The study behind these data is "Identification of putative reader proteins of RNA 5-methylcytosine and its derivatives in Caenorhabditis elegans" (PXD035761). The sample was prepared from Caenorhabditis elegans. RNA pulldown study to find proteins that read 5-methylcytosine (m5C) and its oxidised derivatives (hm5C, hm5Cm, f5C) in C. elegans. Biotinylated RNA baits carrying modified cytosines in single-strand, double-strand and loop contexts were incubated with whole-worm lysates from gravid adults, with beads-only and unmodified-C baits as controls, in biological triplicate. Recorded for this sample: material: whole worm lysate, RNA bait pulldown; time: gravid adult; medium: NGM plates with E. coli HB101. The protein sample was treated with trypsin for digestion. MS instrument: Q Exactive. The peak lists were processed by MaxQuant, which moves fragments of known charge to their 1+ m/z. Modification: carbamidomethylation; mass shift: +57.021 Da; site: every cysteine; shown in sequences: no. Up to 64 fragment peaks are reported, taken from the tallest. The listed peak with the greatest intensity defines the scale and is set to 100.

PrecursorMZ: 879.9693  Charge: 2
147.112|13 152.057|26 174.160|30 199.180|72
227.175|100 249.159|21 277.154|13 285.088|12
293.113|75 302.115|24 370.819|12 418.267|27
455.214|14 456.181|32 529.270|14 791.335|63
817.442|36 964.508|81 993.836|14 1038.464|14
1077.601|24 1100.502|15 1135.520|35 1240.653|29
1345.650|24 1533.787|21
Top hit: LIYEYLFNEGVTVAK (0.99)
Molecular formula: C84H127N17O24 | Monoisotopic mass: 1757.9240 Da | Precursor error: +0.0 ppm | Matched intensity: 58% | Neutral mass: 1757.924 Da | Residues the ladder does not order: Y3-E4, N8-V11, T12-A14
Labelled peaks: y1 at 147.112 | y4 at 418.267 | y8 at 817.442 | y9 at 964.508 | y10 at 1077.601 | y11 at 1240.653 | b2 at 227.175 | a2 at 199.180 | internal-IY-CO at 249.159 | internal-IY at 277.154 | internal-YE at 293.113